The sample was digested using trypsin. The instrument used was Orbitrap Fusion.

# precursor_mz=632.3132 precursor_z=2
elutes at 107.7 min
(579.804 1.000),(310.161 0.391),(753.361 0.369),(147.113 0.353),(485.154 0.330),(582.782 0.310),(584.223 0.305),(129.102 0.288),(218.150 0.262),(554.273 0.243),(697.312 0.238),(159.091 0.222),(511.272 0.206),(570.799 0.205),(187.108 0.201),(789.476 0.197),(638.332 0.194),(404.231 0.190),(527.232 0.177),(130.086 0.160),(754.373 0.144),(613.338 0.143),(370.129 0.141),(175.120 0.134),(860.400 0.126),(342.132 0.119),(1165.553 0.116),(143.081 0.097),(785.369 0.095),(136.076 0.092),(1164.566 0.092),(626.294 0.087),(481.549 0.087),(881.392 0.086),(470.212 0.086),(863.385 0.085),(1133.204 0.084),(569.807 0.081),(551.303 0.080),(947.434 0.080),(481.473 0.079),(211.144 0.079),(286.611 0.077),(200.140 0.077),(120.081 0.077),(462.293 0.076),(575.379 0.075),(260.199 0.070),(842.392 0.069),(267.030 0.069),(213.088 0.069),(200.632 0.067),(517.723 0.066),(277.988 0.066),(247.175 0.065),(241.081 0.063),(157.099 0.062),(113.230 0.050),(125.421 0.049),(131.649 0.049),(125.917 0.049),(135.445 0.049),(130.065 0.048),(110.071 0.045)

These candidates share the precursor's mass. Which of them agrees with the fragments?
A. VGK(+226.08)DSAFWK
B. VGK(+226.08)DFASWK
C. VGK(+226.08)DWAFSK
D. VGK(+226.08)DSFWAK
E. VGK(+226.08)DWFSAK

VGK(+226.08)DSFWAK, option D. Matched ions (b and y): 10 for A, 9 for B, 9 for C, 13 for D and 10 for E.

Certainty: 90%
Fragment matches: [(120.081, "immonium F"), (129.102, "a2"), (130.086, "y1-17"), (147.113, "y1"), (157.099, "b2"), (159.091, "immonium W"), (200.140, "y2-18"), (218.150, "y2"), (404.231, "y3"), (511.272, "b3"), (527.232, "internal GK(+226.08)D"), (551.303, "y4"), (554.273, "y7^2+"), (582.782, "y8^2+"), (626.294, "b4"), (638.332, "y5"), (753.361, "y6"), (842.392, "b6-18"), (860.400, "b6"), (1164.566, "y8")]